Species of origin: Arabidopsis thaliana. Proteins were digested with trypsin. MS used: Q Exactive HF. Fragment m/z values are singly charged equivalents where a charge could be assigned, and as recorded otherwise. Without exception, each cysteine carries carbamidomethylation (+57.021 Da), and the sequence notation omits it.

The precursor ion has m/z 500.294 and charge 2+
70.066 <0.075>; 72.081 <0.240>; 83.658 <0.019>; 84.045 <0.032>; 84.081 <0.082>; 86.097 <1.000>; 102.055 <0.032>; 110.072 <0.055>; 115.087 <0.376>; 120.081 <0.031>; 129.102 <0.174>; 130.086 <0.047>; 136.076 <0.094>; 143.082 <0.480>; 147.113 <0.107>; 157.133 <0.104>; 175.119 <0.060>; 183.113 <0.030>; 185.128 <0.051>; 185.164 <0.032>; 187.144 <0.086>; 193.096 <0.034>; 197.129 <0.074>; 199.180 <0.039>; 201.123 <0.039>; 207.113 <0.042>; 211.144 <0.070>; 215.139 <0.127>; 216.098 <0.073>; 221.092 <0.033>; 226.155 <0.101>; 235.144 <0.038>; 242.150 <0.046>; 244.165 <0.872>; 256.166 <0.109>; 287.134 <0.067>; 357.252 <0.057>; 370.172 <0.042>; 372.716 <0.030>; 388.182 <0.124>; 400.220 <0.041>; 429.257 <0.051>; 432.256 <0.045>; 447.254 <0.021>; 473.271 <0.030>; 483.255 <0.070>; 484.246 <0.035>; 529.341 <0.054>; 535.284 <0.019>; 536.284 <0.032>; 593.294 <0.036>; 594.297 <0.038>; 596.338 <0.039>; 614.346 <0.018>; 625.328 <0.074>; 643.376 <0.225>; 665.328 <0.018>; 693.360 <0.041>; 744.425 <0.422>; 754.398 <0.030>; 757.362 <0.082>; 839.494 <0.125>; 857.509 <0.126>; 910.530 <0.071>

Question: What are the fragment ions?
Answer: {"147.113": "y1 +K", "244.165": "y2 +P", "357.252": "y3 +I", "643.376": "y6 +NTA", "744.425": "y7 +T", "372.716": "y7(2+)", "857.509": "y8 +L", "429.257": "y8(2+)", "143.082": "b2 +AA", "256.166": "b3 +L", "129.102": "y1-H2O", "130.086": "y1-NH3", "226.155": "y2-H2O", "839.494": "y8-H2O", "910.530": "y9-H2O", "625.328": "b7-H2O", "115.087": "a2", "157.133": "int. AL-CO", "185.128": "int. AL", "187.144": "int. LT-CO", "197.129": "int. LT-H2O", "211.144": "int. IP", "215.139": "int. LT", "216.098": "int. TN", "287.134": "int. NTA", "388.182": "int. TNTA", "400.220": "int. ALTN", "70.066": "immonium P", "84.081": "immonium K-NH3", "86.097": "immonium L/I"}

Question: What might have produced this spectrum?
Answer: AALTNTAIPK (0.99)

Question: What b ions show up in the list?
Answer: b2 and b3.